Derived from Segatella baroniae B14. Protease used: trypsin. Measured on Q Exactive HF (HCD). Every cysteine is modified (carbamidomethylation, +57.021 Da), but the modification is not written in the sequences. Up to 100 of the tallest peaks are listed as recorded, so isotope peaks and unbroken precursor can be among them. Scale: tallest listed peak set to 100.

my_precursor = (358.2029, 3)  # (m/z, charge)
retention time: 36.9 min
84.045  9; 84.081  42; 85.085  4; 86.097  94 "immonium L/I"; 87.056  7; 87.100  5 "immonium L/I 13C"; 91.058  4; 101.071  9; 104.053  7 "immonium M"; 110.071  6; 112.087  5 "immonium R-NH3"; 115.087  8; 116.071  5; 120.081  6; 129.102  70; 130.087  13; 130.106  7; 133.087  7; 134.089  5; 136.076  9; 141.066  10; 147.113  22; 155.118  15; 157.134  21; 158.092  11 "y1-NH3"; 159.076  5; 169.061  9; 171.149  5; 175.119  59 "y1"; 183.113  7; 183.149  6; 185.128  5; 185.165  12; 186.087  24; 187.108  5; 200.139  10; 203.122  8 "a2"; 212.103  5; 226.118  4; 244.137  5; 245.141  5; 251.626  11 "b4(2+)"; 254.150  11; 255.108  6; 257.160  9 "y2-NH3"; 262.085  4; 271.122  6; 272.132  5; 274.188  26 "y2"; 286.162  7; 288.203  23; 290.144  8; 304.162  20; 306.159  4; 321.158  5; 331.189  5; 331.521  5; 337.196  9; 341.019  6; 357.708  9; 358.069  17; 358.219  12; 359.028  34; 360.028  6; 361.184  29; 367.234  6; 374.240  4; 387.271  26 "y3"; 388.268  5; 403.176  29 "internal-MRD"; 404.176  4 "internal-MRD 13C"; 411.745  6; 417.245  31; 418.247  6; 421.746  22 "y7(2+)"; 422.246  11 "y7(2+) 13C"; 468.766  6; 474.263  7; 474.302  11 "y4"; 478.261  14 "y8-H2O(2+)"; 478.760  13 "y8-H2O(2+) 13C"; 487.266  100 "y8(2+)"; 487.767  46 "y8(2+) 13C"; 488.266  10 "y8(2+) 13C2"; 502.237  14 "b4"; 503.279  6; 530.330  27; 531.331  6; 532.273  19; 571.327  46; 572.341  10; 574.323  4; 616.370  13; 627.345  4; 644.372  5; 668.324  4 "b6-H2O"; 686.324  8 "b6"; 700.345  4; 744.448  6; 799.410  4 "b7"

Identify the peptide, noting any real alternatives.
1. VMRDPSIVR (prob. 99%)